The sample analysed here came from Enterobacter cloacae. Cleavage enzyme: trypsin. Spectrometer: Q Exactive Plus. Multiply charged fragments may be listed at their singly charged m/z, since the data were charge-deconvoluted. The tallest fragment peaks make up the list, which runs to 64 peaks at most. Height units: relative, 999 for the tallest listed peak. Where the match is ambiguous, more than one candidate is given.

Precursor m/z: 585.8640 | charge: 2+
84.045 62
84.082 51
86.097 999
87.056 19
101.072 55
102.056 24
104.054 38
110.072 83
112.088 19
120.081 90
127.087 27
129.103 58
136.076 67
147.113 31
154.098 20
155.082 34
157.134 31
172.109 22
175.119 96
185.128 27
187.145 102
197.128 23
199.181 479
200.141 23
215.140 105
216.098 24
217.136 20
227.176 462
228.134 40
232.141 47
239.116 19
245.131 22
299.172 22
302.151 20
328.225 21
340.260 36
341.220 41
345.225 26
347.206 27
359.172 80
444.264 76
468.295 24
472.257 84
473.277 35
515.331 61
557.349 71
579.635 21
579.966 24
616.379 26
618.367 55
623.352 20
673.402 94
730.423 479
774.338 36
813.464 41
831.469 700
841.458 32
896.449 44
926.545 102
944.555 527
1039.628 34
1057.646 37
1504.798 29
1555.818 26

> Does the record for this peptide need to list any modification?
Modifications to report: none.

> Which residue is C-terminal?
R, that is, arginine.

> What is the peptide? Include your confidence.
ILLTGGTGLIGR (prob. 99%)

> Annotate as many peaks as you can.
86.097 is L/I immonium; 112.088 is R-NH3 immonium; 175.119 is y1; 187.145 is LT-CO internal; 197.128 is LT-H2O internal; 199.181 is a2; 215.140 is LT internal; 216.098 is TGG internal; 227.176 is b2; 232.141 is y2; 328.225 is LLT internal; 340.260 is b3; 341.220 is GLIG internal; 345.225 is y3; 515.331 is y5; 616.379 is y6; 673.402 is y7; 730.423 is y8; 813.464 is y9-H2O; 831.469 is y9; 926.545 is y10-H2O; 944.555 is y10; 1039.628 is y11-H2O; 1057.646 is y11

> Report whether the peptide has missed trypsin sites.
No site was missed.

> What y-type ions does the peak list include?
y1, y2, y3, y5, y6, y7, y8, y9, y10 and y11.